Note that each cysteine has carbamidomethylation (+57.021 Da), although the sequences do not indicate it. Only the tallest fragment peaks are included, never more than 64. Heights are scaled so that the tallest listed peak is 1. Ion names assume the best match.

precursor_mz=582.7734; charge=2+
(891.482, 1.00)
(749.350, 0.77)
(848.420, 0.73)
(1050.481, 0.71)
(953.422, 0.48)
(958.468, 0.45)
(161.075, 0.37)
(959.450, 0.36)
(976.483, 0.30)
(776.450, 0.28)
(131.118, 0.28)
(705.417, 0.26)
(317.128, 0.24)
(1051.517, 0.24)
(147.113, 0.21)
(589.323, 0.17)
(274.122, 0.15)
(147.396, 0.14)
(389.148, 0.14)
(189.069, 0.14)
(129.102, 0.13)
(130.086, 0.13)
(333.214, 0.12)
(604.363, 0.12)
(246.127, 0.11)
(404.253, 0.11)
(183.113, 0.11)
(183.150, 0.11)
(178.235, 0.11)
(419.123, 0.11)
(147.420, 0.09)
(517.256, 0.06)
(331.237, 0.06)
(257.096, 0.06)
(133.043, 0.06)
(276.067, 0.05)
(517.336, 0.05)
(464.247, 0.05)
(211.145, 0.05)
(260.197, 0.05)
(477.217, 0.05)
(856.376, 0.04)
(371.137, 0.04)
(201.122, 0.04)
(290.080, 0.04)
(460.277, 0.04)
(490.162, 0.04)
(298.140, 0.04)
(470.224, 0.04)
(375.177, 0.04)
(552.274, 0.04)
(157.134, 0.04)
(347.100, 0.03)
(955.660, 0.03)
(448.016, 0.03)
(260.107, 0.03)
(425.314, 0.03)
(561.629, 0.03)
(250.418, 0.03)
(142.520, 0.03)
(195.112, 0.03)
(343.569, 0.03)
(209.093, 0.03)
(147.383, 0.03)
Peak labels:
ion	m/z
y1	147.113
y2	260.197
y3	331.237
y4	460.277
y5	589.323
y6	749.350
y6(2+)	375.177
y7	848.420
y8	976.483
b2	189.069
b3	317.128
y1-H2O	129.102
y1-NH3	130.086
y8-H2O	958.468
y8-NH3	959.450
a2	161.075
int MQ	260.107
int CE	290.080
int VCE-H2O	371.137
int VCE	389.148
int CEE	419.123
int CEEA	490.162
imm(C(cam))	133.043
Leading candidate: GMQVCEEALK [99%]
Modified residues: only the fixed ones
Monoisotopic mass: 1163.5315 Da
Error: +0.7 ppm
Intensity explained: 46%
Bonds covered: 8 of 9
Observed mass: 1163.532 Da
Order not shown by the fragments: G1-M2

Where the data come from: Organisms in this study: Spodoptera frugiperda and Trichoplusia ni. Sample conditions: strain: High Five; material: cells; extract: tryptic peptides, high pH reversed-phase prefractionated; method: MaxQuant Andromeda peak list, HCD FTMS. Digested with trypsin. Fragment peaks have been charge-reduced to 1+ wherever their charge could be determined.